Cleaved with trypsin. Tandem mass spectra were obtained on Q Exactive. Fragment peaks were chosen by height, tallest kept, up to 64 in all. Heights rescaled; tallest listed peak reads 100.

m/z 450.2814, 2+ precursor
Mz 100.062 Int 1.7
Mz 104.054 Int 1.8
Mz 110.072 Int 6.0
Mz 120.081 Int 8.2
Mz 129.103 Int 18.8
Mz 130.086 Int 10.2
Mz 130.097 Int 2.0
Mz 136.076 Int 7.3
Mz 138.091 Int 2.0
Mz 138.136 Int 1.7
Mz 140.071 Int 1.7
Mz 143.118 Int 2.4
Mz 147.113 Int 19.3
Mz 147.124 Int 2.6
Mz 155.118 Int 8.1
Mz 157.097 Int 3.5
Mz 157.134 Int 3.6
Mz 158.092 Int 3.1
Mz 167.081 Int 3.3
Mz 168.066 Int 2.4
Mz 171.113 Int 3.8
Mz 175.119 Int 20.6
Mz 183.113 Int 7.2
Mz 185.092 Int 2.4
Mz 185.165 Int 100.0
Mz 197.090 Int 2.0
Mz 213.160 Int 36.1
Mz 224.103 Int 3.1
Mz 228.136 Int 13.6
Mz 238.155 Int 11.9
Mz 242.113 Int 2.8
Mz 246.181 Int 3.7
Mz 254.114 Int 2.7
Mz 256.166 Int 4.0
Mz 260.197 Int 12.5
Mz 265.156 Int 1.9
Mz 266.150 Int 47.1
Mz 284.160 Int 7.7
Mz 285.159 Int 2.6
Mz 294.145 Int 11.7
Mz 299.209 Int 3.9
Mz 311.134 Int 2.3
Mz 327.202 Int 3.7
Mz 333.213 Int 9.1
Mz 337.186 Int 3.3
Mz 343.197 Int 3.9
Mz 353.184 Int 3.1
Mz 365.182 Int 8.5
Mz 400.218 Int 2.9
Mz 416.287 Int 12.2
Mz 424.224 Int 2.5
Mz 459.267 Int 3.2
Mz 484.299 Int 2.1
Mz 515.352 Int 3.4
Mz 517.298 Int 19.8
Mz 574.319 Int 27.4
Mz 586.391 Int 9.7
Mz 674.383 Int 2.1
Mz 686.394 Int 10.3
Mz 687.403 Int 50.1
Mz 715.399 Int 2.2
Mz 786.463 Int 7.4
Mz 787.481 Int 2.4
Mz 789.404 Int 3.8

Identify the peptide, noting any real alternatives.
IVLGPSSVK
Estimated probability: 99%

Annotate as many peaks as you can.
185.165 a2
687.403 y7
213.160 b2
574.319 y6
517.298 y5
147.113 y1
129.103 y1-H2O
130.086 y1-NH3
333.213 y3
171.113 internal-LG
246.181 y2
157.097 internal-PS-CO
167.081 internal-PS-H2O
224.103 internal-GPS-H2O
242.113 internal-GPS
143.118 internal-LG-CO
185.092 internal-PS

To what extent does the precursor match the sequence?
Expected m/z 450.2817; deviation -0.6 ppm.

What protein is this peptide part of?
Large ribosomal subunit protein bL9m (mrpl50, Q7S054), residues 249 to 257.

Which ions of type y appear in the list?
y1, y2, y3, y5, y6 and y7.

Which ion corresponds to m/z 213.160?
The peak at m/z 213.160 is the ion b2, which here means the first 2 residues (IV), charge 1+.